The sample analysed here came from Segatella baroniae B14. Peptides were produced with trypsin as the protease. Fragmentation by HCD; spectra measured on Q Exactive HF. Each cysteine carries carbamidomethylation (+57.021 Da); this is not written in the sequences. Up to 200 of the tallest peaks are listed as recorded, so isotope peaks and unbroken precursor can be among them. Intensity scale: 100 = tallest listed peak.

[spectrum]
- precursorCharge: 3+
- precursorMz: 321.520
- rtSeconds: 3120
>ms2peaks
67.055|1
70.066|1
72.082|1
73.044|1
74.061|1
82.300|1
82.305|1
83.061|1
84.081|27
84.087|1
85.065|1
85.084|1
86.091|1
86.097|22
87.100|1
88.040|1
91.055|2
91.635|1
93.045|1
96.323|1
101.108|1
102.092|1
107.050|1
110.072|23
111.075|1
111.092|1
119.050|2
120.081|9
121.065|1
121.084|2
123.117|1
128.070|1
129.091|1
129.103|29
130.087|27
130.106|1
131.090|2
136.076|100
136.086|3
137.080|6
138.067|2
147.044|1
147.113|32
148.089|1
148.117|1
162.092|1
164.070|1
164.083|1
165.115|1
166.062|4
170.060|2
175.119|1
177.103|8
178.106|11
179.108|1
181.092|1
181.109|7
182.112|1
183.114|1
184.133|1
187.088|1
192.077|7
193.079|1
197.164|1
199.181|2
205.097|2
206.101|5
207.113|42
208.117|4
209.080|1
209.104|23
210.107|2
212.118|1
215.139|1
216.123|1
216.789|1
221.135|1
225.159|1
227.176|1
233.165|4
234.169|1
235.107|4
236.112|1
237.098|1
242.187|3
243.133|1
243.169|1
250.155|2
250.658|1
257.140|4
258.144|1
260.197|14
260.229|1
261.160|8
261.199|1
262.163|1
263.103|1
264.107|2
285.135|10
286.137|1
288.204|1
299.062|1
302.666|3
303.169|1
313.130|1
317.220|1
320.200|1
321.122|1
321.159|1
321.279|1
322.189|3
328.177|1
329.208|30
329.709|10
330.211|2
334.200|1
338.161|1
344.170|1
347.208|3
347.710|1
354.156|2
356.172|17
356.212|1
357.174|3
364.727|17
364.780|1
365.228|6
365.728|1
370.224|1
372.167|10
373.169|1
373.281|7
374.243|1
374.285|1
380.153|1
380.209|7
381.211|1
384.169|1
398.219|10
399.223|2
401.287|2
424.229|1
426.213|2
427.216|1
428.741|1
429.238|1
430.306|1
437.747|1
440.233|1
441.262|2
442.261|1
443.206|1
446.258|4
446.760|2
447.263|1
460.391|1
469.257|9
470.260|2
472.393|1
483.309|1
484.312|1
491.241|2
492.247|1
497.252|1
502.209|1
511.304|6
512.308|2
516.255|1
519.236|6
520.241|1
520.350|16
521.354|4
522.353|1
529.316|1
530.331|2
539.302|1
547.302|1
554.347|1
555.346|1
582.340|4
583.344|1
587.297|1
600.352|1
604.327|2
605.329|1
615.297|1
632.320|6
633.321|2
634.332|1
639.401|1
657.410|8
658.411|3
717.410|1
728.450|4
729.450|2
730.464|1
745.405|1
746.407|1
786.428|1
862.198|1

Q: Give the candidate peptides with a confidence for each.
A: AYAHFLLK, 99%

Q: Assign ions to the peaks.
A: y1 147.11; y1 2+ 74.06; y2 260.20; y3 373.28; y4 520.35; y5 657.41; y5 2+ 329.21; y6 728.45; y6 2+ 364.73; y7 2+ 446.26; b2 235.11; b4 443.21; y1-H2O 129.10; y1-NH3 130.09; y2-H2O 242.19; y2-NH3 243.17; y6-NH3 2+ 356.21; y7-NH3 2+ 437.75; a2 207.11; internal AH-CO 181.11; internal LL-CO 199.18; internal AH 209.10; internal LL 227.18; internal FL-CO 233.17; internal HF-CO 257.14; internal FL 261.16; internal HF 285.14; internal AHF 356.17; internal YAH 372.17; internal FLL 374.24; internal HFL 398.22; internal AHFL 469.26; internal HFLL 511.30; internal YAHF 519.24; imm. K-NH3 84.08; imm. L/I 86.10; imm. K 101.11; imm. H 110.07; imm. F 120.08; imm. Y 136.08; imm. K-NH3 M+1 85.08; imm. L/I M+1 87.10; imm. H M+1 111.08; imm. F M+1 121.08; y1-H2O M+1 130.11; y1-NH3 M+1 131.09; imm. Y M+1 137.08; y1 M+1 148.12; internal AH-CO M+1 182.11; a2 M+1 208.12; internal AH M+1 210.11; internal FL-CO M+1 234.17; b2 M+1 236.11; internal HF-CO M+1 258.14; y2 M+1 261.20; internal FL M+1 262.16; internal HF M+1 286.14; y5 2+ M+1 329.71; y5 2+ M+2 330.21; internal AHF M+1 357.17; y6 2+ M+1 365.23; y6 2+ M+2 365.73; internal YAH M+1 373.17; y3 M+1 374.29; internal HFL M+1 399.22; y7 2+ M+1 446.76; y7 2+ M+2 447.26; internal AHFL M+1 470.26; internal HFLL M+1 512.31; internal YAHF M+1 520.24; y4 M+1 521.35; y4 M+2 522.35; y5 M+1 658.41; y6 M+1 729.45

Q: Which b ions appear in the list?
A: b2 and b4.

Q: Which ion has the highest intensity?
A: m/z 136.076 is due to imm. Y, that is, the immonium ion of tyrosine.

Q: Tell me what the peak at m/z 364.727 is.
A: The ion at m/z 364.727 is y6 2+, corresponding to the last 6 residues (AHFLLK), charge 2+.